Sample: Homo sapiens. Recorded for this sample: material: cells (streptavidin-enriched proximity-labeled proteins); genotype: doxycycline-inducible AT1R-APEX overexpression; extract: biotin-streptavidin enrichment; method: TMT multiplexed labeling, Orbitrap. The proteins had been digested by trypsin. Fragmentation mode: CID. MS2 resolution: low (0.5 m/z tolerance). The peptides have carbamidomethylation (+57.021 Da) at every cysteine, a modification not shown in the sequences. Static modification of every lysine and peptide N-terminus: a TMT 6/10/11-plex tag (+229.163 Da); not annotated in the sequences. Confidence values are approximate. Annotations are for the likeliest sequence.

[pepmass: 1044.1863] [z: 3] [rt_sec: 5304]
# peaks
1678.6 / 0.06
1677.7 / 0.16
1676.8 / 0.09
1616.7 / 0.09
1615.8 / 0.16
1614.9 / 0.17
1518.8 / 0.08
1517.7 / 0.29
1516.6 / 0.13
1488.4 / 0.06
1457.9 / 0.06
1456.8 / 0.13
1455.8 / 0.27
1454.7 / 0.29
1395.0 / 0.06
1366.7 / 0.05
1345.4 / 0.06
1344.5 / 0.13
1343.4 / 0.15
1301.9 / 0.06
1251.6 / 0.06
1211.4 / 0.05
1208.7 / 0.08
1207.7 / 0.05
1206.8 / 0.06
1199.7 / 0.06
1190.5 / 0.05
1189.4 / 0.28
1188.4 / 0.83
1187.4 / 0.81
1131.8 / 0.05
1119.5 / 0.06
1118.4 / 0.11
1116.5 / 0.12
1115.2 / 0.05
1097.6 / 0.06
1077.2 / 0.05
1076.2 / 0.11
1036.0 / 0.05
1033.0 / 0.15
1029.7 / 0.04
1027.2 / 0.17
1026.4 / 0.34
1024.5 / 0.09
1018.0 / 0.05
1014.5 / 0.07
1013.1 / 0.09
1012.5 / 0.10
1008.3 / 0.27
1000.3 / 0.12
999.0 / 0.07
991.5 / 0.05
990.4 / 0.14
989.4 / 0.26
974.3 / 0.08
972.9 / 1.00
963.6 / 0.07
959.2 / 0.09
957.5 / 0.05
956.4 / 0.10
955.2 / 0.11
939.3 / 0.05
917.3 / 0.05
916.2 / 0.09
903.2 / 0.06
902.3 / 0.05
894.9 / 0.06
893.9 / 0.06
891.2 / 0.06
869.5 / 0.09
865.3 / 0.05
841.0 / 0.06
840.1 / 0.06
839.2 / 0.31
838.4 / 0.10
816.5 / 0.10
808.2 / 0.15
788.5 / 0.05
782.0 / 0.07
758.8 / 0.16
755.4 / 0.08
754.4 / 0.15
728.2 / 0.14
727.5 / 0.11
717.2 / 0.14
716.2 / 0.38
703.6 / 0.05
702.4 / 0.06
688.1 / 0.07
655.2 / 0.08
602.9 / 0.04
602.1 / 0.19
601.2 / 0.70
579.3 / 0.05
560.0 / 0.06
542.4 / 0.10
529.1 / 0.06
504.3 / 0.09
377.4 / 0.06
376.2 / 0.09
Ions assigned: 376.2 = y1, 504.3 = y2, 601.2 = y3, 716.2 = y4, 902.3 = y5, 989.4 = y6, 1118.4 = y7, 1516.6 = y10, 758.8 = y10++, 839.2 = y11++, 972.9 = y14++, 1008.3 = y15++, 542.4 = b4, 655.2 = b5, 754.4 = b6, 869.5 = b7, 1116.5 = b9, 1187.4 = b10, 1454.7 = b13, 728.2 = b13++, 808.2 = b14++, 602.1 = y3 iso1, 717.2 = y4 iso1, 755.4 = b6 iso1, 990.4 = y6 iso1, 1119.5 = y7 iso1, 1455.8 = b13 iso1
Potential peptides:
- ALGALVDSCAPGLCPDWESWDPQK | very high
Theoretical neutral mass: 3129.5305 Da; Bond coverage: 15 of 23; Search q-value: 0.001; Protein: Filamin-B (FLNB, O75369); Location: 170-193; Observed mass: 3129.537 Da